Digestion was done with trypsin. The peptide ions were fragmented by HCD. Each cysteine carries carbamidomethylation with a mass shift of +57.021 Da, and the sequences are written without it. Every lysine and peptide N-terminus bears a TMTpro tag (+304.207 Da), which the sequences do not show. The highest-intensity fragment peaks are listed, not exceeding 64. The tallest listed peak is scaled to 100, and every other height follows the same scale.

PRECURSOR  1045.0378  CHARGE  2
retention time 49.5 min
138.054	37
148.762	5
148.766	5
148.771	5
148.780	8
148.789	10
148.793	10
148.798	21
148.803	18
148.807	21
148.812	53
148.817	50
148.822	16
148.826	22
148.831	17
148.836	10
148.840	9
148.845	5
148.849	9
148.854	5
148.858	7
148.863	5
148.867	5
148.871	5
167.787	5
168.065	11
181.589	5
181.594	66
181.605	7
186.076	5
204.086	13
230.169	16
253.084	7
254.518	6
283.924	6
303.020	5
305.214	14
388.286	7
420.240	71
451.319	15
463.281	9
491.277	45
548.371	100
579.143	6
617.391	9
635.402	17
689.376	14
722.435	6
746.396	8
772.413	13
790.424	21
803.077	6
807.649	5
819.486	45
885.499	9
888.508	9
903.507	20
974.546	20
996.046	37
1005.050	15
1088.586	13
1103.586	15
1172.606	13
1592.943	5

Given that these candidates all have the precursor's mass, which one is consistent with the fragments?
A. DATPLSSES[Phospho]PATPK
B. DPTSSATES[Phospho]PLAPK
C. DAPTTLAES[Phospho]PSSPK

DAPTTLAES[Phospho]PSSPK, labeled C.

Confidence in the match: near certain, 99%
Peak assignments:
y2	548.371
b1	420.240
y5	819.486
b2	491.277
p-98^2	996.046
b5	790.424
b7	974.546
b6	903.507
y3	635.402
y1	451.319
b8	1103.586
intact tag	305.214
b4	689.376
b9-98	1172.606
b5-18	772.413
y8-98	1088.586
y6-98	888.508
y3-18	617.391
b6-18	885.499
a2	463.281
y4	722.435